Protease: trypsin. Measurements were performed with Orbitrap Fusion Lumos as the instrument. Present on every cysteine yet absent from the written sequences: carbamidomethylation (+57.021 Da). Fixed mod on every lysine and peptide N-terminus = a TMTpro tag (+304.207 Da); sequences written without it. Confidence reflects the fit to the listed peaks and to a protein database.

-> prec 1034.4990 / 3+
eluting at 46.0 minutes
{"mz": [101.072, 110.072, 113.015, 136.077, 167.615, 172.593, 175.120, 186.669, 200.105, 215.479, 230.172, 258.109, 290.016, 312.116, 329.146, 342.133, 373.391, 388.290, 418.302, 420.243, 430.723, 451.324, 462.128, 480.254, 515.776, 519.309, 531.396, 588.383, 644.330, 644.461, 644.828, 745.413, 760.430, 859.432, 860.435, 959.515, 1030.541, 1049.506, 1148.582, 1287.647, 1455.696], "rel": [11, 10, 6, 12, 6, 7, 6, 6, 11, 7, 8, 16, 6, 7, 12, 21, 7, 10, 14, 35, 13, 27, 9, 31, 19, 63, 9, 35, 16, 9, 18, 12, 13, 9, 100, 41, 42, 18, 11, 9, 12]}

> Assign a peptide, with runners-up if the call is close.
DVPEDVAQEMVESGYVCEGDHK
Chance of being right: 99%
Competing matches: none close

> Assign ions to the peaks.
101.072 -> imm. Q, 110.072 -> imm. H, 136.077 -> imm. Y, 200.105 -> internal AQ, 258.109 -> internal QE, 329.146 -> internal AQE, 342.133 -> internal PED, 420.243 -> b1, 451.324 -> y1, 519.309 -> b2, 588.383 -> y2, 745.413 -> b4, 760.430 -> y4, 860.435 -> b5, 959.515 -> b6, 1030.541 -> b7, 1049.506 -> y6, 1148.582 -> y7, 1287.647 -> b9, 1455.696 -> y10

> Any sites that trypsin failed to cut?
The peptide contains none.